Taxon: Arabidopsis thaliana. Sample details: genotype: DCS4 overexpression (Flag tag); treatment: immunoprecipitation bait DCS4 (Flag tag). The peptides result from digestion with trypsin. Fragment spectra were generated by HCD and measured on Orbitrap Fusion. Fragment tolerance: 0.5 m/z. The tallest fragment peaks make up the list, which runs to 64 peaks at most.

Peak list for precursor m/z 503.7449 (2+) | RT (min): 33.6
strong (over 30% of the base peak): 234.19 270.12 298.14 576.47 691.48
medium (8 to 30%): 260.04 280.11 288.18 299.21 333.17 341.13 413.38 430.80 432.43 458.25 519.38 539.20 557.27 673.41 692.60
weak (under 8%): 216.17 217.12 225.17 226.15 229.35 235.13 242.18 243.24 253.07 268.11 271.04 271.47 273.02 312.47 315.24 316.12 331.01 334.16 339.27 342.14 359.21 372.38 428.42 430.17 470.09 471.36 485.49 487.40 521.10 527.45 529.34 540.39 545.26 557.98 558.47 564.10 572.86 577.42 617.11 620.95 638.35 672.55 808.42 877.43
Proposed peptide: EWDGSVVSK
Reliability: 0.99
Formula: C44H67N11O16
Theoretical neutral mass: 1005.4767 Da
Mass error: -1.5 ppm
Backbone bonds with an ion: 7 of 8
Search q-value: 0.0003
Order not fixed by the main ion series: S8-K9
Fragment ions:
- y2, 234.19
- y3, 333.17
- y4, 432.43
- y5, 519.38
- y6, 576.47
- y7, 691.48
- y8, 877.43
- y2-H2O, 216.17
- y3-H2O, 315.24
- y7-H2O, 673.41
- b2-H2O, 298.14
- b3-H2O, 413.38
- b5-H2O, 557.27
- a2, 288.18
- y6 iso1, 577.42
- y7 iso1, 692.60